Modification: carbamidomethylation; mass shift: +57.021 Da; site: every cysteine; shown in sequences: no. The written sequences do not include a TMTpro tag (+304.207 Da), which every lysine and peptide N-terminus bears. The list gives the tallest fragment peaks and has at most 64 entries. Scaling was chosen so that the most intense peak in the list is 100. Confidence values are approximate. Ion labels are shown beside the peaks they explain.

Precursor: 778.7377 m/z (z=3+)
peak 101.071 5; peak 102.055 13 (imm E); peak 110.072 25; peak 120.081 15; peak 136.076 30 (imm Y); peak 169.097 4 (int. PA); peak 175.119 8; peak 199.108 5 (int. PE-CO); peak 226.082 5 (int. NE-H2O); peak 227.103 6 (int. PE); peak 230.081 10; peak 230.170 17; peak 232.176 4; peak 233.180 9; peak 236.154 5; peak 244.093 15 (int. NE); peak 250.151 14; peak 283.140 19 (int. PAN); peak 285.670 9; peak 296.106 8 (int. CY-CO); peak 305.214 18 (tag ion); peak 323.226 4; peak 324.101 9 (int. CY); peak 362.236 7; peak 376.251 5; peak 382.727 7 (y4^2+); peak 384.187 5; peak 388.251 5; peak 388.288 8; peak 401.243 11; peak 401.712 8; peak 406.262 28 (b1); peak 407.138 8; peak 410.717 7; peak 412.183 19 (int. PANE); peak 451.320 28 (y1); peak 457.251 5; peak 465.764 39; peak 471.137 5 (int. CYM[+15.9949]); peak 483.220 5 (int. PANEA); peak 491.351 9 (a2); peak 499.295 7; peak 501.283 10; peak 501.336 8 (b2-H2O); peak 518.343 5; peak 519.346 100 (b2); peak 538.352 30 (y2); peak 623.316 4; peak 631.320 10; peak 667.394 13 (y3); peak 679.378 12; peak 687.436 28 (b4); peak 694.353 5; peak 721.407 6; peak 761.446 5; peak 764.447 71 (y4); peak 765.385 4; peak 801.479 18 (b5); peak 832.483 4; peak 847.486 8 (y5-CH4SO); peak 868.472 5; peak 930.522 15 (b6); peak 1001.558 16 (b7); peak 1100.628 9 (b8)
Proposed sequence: TIPANEAVCYM[+15.9949]PESK
Reliability: 99%
Other possibilities: nothing close
Monoisotopic mass: 2333.1893 Da | Matched intensity: 64% | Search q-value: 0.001 | Neutral mass: 2333.191 Da | Order not fixed by the main ion series: P3-A4, C9-M11

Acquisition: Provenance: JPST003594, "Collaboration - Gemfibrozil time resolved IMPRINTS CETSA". The sample was taken from Homo sapiens. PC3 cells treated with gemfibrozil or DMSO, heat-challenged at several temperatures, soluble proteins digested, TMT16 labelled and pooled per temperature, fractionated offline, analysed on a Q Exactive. Experimental condition: strain: PC3; fraction: 8. Protease: trypsin. The instrument was Q Exactive, and the fragmentation method was HCD.